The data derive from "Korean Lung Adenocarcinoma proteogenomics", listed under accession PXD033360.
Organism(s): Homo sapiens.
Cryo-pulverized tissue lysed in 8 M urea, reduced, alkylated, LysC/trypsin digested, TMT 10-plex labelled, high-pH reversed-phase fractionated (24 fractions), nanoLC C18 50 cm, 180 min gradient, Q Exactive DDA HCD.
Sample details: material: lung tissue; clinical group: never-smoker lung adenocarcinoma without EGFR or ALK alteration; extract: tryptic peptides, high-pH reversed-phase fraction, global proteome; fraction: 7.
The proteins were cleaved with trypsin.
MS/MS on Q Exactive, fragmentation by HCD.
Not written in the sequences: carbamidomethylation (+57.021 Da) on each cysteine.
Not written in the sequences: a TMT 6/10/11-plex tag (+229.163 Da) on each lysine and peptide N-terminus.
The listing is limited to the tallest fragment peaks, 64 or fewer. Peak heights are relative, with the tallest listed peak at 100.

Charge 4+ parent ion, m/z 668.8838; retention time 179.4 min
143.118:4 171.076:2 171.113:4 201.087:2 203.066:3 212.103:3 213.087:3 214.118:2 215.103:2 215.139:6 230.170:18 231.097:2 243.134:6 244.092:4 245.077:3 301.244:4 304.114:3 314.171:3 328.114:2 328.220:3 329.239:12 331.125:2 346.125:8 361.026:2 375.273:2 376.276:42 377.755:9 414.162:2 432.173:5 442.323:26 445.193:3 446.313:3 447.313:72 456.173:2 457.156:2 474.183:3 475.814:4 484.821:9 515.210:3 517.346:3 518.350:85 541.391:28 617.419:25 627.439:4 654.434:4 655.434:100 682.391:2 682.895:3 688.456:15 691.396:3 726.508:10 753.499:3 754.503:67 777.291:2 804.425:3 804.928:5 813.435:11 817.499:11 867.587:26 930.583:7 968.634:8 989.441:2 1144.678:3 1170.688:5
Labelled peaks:
376.28,y1 +K
447.31,y2 +A
518.35,y3 +A
617.42,y4 +V
688.46,y5 +A
817.50,y6 +E
930.58,y7 +L
1144.68,y9 +DV
329.24,b1 +V
442.32,b2 +L
541.39,b3 +V
655.43,b4 +N
754.50,b5 +V
867.59,b6 +L
968.63,b7 +T
1170.69,b9 +SD
301.24,a1
627.44,a4
726.51,a5
143.12,AV-28 internal
171.11,AV internal
201.09,EA internal
203.07,SD internal
213.09,TE-18 internal
214.12,VN internal
215.10,DV internal
215.14,LT internal
231.10,TE internal
243.13,LE internal
244.09,DQ internal
245.08,ED internal
304.11,TSD internal
314.17,LEA internal
328.11,TED-18 internal
331.13,SDQ internal
346.13,TED internal
432.17,TSDQ internal
445.19,TEDV internal
474.18,DQTE internal
230.17,tag ion
Sequences that fit:
#1 VLVNVLTSDQTEDVLEAVAAK (99%)
Mods: only the fixed ones | Calculated monoisotopic mass: 2671.5050 Da | Precursor error: +0.4 ppm | Explained intensity: 88% | From protein: Sorting nexin-17 (SNX17, Q15036) | Location: 129-149 | Species: Homo sapiens | Neutral mass: 2671.506 Da | Order not shown by the fragments: S8-D9, Q10-E12, D13-V14